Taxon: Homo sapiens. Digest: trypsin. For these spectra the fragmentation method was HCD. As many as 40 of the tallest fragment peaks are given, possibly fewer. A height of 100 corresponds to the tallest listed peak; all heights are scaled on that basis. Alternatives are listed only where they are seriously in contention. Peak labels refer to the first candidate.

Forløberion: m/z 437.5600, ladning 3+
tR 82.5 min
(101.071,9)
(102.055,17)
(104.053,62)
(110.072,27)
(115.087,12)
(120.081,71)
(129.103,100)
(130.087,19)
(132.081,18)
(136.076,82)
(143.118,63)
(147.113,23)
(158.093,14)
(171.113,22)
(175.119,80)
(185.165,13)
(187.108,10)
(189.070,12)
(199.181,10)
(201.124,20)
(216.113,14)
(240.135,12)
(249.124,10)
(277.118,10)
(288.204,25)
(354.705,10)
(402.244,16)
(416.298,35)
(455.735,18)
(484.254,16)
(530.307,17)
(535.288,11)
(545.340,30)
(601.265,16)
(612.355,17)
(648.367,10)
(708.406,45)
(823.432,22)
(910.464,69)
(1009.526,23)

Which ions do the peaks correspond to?
* 102.055 = imm(E)
* 104.053 = imm(M)
* 136.076 = imm(Y)
* 143.118 = int(GI-CO)
* 158.093 = y1-NH3
* 171.113 = int(GI)
* 175.119 = y1
* 187.108 = int(VS)
* 189.070 = b2
* 288.204 = y2
* 354.705 = y5^2
* 416.298 = y3
* 455.735 = y7^2
* 545.340 = y4
* 708.406 = y5
* 823.432 = y6
* 910.464 = y7
* 1009.526 = y8

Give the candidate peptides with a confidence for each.
MGIVSDYEKIR (0.90)

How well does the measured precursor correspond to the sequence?
Calculation gives m/z 437.5640, hence an error of -9.0 ppm.

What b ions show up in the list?
b2.